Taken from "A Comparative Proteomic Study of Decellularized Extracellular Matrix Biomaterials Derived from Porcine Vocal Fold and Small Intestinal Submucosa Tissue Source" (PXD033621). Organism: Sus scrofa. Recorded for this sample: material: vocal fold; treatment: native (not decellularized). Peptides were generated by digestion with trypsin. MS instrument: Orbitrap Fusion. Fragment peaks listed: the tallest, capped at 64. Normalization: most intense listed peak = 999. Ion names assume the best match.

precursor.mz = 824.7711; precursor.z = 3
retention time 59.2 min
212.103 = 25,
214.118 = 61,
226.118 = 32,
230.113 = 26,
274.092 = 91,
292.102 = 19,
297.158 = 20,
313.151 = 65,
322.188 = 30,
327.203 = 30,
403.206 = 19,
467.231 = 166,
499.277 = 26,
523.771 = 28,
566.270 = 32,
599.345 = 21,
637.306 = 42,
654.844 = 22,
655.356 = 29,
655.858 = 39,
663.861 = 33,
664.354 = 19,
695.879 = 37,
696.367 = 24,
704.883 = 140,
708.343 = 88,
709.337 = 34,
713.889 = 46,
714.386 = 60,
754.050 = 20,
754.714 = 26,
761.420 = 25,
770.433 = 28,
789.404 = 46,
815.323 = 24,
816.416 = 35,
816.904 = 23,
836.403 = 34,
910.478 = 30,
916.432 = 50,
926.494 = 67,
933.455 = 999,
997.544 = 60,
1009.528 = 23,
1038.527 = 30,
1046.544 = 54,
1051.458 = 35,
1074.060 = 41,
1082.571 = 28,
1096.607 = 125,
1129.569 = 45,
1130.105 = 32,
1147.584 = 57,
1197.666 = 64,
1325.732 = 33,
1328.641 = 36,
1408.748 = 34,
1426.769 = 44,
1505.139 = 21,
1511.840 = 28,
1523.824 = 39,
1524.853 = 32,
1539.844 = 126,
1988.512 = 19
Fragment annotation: y3 at 403.206 | y4 at 566.270 | y5 at 637.306 | y6 at 708.343 | y7 at 836.403 | y8 at 933.455 | y8^2 at 467.231 | y9 at 1046.544 | y9^2 at 523.771 | y10 at 1147.584 | y20^2 at 1130.105 | b2 at 214.118 | b3 at 327.203 | b9 at 997.544 | b9^2 at 499.277 | b10 at 1096.607 | b11 at 1197.666 | b12 at 1325.732 | b13 at 1426.769 | b13^2 at 713.889 | b14 at 1539.844 | b14^2 at 770.433 | y8-NH3 at 916.432 | y10-H2O at 1129.569 | b12-NH3^2 at 654.844 | b13-H2O at 1408.748 | b13-H2O^2 at 704.883 | b14-H2O^2 at 761.420 | int TQ-H2O at 212.103 | int PQ at 226.118 | int TQ at 230.113 | int PQA at 297.158 | b13^2 13C at 714.386
Peptide call: VNLATNRVEVTQTLPQAAYNNR
Chance of being right: 99%
Alternative assignments: none close
Mass error: +1.4 ppm
Intensity explained: 72%
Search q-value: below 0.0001
Precursor neutral mass: 2471.291 Da